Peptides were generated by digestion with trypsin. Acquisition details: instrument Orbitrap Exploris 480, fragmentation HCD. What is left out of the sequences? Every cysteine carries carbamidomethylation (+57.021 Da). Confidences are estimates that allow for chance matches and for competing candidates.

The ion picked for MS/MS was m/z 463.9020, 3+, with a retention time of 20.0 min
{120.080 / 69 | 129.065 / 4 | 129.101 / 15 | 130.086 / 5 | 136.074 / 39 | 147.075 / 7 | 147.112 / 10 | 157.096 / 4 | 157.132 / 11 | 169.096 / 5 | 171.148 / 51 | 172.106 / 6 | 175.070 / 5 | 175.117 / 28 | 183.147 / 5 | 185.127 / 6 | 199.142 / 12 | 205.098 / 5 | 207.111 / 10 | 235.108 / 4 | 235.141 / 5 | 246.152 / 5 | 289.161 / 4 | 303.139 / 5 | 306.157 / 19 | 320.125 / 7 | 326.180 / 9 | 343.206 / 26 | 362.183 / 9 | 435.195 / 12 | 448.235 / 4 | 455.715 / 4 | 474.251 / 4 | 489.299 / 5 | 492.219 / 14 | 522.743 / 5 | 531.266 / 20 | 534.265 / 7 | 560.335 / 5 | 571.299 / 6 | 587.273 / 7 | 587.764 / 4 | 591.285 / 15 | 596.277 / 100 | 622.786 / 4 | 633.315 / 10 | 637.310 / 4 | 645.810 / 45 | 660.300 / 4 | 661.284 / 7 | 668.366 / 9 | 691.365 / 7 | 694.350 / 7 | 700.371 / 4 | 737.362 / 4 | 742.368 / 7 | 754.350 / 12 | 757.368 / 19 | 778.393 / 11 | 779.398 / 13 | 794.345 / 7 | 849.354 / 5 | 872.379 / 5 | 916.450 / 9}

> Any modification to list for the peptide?
None.

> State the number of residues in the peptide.
Residues: 12.

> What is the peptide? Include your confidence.
VVYRDPEGMPAR
ID confidence: very high, 99%

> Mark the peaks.
mz,ion
175.117,y1 +R
246.152,y2 +A
343.206,y3 +P
172.106,y3^2
474.251,y4 +M
531.266,y5 +G
660.300,y6 +E
757.368,y7 +P
872.379,y8 +D
596.277,y10^2 +YR
645.810,y11^2 +V
199.142,b2 +VV
916.450,b8
326.180,y3-NH3
587.273,y10-H2O^2
587.764,y10-NH3^2
171.148,a2
169.096,int PA
435.195,int YRD
534.265,int VYRD
136.074,Imm-Y

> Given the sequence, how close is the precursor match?
The deviation from the calculated m/z of 463.9030 is -2.1 ppm.

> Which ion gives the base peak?
The peak at m/z 596.277 comes from y10^2, that is, the last 10 residues (YRDPEGMPAR), charge 2+.